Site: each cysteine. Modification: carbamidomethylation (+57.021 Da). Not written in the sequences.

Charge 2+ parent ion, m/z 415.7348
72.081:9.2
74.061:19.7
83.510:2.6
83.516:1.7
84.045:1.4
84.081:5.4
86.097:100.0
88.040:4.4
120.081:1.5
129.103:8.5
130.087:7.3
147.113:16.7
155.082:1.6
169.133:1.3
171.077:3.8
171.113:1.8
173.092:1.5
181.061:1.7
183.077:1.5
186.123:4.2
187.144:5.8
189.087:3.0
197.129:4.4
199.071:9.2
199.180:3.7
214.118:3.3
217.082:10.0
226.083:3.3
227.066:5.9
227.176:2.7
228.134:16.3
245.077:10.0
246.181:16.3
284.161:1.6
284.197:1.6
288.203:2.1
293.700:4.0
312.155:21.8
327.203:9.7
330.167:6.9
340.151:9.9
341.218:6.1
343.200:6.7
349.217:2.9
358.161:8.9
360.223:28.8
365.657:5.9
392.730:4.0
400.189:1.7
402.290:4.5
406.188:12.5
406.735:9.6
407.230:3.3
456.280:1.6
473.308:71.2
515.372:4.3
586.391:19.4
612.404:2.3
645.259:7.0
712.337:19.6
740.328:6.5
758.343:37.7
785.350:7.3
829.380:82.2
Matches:
  [+27.9949]-DTLINVK [moderate, 70%]
  DT[+27.9949]LINVK [very low, 15%]
The peaks do not settle the modification site.
Observed mass: 829.455 Da
Peaks accounted for (best match):
- immonium L/I, 86.10
- y4, 473.31
- y3, 360.22
- immonium T, 74.06
- y5, 586.39
- y1, 147.11
- y2, 246.18
- internal IN, 228.13
- a2, 217.08
- b2, 245.08
- b3-H2O, 340.15
- internal INV, 327.20
- immonium V, 72.08
- b3, 358.16
- y1-H2O, 129.10
- y1-NH3, 130.09
- a3, 330.17
- y3-NH3, 343.20
- internal LIN, 341.22
- b2-H2O, 227.07
- immonium K-NH3, 84.08
- immonium D, 88.04
- internal NV-CO, 186.12
- y5++, 293.70
- internal LI-CO, 199.18
- internal NV, 214.12
- internal LI, 227.18
- y4-NH3, 456.28

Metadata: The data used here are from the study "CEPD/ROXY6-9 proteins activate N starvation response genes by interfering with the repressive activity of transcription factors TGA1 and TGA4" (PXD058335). The sample was taken from Arabidopsis thaliana. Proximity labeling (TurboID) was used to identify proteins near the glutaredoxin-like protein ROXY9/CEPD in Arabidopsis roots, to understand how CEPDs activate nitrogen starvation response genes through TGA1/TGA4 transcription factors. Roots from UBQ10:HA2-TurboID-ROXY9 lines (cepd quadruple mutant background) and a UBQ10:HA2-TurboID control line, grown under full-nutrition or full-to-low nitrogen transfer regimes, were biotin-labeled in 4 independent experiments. Sample details: strain: Col-0; material: root; treatment: biotin 150 µM, 1 h; extract: streptavidin pull-down of biotinylated proteins. Digestion: trypsin. Acquired on Q Exactive HF. Multiply charged fragments may be listed at their singly charged m/z, since the data were charge-deconvoluted.